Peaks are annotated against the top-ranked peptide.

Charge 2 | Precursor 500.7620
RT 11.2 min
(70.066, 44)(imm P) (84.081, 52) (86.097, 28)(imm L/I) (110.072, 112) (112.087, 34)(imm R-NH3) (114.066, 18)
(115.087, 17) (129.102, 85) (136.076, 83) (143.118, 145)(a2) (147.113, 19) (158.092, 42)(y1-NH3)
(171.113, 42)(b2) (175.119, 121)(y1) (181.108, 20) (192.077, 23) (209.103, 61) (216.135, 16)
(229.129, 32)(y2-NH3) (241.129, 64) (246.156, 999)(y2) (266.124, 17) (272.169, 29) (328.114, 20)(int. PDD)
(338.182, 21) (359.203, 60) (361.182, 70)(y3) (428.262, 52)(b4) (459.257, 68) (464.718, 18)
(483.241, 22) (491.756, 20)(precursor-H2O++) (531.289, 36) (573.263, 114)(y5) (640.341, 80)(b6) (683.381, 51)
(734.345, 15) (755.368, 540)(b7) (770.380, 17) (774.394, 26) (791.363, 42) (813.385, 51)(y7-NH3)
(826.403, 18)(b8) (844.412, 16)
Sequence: GITRPDDAR (confidence 99%)
Calculated mass: 999.5098 Da; Matched intensity: 71%; Bonds covered: 5 of 8; Protein match: FMN-dependent alpha-hydroxy acid dehydrogenase (FRAAL3579, Q0RJT8); Neutral mass: 999.509 Da; Order not shown by the fragments: G1-I2, T3-R4, P5-D6

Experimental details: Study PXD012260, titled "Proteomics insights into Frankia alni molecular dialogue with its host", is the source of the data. The origin of the sample is Frankia alni ACN14a. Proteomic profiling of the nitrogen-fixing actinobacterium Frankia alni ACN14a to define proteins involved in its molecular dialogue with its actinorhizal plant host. Conditions of this sample: strain: ACN14a. Protein digestion was performed with trypsin. Measured on Q Exactive.